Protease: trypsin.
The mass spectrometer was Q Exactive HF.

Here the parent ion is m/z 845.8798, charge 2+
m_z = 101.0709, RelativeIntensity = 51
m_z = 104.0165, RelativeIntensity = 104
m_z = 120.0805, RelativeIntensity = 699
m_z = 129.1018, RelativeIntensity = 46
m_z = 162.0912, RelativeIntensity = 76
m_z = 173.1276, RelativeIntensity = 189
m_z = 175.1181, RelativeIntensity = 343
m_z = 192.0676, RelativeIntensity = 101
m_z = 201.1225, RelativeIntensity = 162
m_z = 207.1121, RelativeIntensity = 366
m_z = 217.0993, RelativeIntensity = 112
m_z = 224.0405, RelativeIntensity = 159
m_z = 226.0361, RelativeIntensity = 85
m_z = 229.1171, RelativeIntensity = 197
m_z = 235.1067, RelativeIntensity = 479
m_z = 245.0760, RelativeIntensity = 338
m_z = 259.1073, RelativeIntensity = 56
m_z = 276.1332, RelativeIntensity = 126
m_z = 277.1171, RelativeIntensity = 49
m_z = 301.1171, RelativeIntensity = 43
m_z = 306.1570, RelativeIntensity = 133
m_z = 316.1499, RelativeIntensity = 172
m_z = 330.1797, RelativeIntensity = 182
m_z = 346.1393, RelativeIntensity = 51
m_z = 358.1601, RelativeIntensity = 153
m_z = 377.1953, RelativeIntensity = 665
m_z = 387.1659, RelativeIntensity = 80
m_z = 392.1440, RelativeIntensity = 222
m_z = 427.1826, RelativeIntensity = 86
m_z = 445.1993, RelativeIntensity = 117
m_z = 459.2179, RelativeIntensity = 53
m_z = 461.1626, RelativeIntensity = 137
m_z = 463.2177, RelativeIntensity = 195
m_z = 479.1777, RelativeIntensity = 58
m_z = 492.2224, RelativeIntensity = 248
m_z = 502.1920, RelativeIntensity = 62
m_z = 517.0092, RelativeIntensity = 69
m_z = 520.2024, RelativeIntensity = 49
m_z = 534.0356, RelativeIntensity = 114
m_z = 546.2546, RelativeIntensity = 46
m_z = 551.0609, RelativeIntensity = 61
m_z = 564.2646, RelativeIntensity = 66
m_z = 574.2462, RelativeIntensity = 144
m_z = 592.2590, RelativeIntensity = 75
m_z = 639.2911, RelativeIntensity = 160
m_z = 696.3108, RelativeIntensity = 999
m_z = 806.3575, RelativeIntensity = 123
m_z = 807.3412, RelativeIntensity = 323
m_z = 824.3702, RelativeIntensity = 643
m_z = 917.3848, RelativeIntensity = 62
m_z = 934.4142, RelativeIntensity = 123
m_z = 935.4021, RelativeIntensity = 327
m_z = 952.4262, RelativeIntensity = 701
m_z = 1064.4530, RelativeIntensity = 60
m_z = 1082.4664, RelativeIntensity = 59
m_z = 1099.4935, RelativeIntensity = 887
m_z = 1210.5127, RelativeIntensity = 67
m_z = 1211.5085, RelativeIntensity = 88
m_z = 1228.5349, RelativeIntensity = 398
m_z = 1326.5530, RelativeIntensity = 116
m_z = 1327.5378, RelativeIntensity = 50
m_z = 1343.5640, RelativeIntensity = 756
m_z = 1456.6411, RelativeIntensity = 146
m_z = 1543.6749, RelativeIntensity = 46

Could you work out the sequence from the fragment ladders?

Precursor (2+) at m/z 845.8798: neutral mass 1689.745 Da.

For the y series, read from the C-terminus and start from water plus a proton (19.018):
y1 175.1181: +156.1003 = R
y2 306.1570: +131.0389 = M
y3 377.1953: +71.0383 = A
y4 492.2224: +115.0271 = D
y5 639.2911: +147.0687 = F
y6 696.3108: +57.0197 = G
y7 824.3702: +128.0594 = Q
y8 952.4262: +128.0560 = Q
y9 1099.4935: +147.0673 = F
y10 1228.5349: +129.0414 = E
y11 1343.5640: +115.0291 = D
y12 1456.6411: +113.0771 = L/I
y13 1543.6749: +87.0338 = S
Remainder from the last y ion to MH+: 147.08 = F

Starting from a proton (1.007), the b series reads from the N-terminus:
b2 235.1067: +234.0994 = tentatively A + Y, or F + S, or H + P, order unknown
b4 463.2177: +228.1110 = tentatively D + L/I, or E + V, or M + P, order unknown
b5 592.2590: +129.0413 = E

Peptide matched to the spectrum: FSIDEFQQGFDAMR, computed mass 1689.746 Da. Telling L from I takes more than these masses.

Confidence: 99%
Peak assignments: 175.1181 is y1 +R; 306.1570 is y2 +M; 377.1953 is y3 +A; 492.2224 is y4 +D; 639.2911 is y5 +F; 696.3108 is y6 +G; 824.3702 is y7 +Q; 952.4262 is y8 +Q; 1099.4935 is y9 +F; 1228.5349 is y10 +E; 1343.5640 is y11 +D; 1456.6411 is y12 +I; 1543.6749 is y13 +S; 235.1067 is b2 +FS; 463.2177 is b4 +ID; 592.2590 is b5 +E; 806.3575 is y7-H2O; 807.3412 is y7-NH3; 934.4142 is y8-H2O; 935.4021 is y8-NH3; 1082.4664 is y9-NH3; 1211.5085 is y10-NH3; 217.0993 is b2-H2O; 330.1797 is b3-H2O; 574.2462 is b5-H2O; 207.1121 is a2; 564.2646 is a5; 173.1276 is int SI-CO; 201.1225 is int SI; 229.1171 is int ID; 245.0760 is int DE; 259.1073 is int EF-H2O; 276.1332 is int FQ; 277.1171 is int EF; 316.1499 is int SID; 358.1601 is int IDE; 392.1440 is int DEF; 520.2024 is int DEFQ; 101.0709 is Q immonium; 120.0805 is F immonium